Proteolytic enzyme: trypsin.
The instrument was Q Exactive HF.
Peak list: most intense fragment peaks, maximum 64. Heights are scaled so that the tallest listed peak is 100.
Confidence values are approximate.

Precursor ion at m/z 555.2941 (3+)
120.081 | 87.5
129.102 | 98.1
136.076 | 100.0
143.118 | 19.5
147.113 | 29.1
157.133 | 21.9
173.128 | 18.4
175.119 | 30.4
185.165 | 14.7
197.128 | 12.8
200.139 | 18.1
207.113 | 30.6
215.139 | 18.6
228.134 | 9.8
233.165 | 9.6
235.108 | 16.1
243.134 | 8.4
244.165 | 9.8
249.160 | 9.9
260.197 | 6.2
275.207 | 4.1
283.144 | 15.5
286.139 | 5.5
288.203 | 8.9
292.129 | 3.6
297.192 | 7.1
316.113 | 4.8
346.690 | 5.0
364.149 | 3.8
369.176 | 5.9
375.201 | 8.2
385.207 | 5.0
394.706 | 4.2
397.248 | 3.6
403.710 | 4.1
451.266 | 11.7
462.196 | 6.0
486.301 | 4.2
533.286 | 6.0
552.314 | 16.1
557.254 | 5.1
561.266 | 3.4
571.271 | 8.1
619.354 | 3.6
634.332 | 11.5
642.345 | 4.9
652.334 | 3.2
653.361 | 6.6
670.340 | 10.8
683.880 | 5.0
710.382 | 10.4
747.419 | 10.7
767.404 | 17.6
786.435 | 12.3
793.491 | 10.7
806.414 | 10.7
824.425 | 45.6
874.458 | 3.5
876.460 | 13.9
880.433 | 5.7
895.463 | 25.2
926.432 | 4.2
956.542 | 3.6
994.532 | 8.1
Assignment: AAIEEGVVAGGGTTYIR - 99%
Modified residues: none; Chemical formula: C72H118N20O25; Matched intensity: 38%; Bond coverage: 12 of 16; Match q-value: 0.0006; Order taken from the database: A1-E4, E5-G6
Explained peaks: y1 (175.119); y2 (288.203); y3 (451.266); y4 (552.314); y5 (653.361); y6 (710.382); y7 (767.404); y8 (824.425); y9 (895.463); y10 (994.532); b4 (385.207); b6 (571.271); b7 (670.340); y6-18^2 (346.690); y7-18^2 (375.201); y8-18 (806.414); y8-18^2 (403.710); b7-18 (652.334); a7 (642.345); VAG internal (228.134); EGV internal (286.139); EEG internal (316.113); Y immonium (136.076)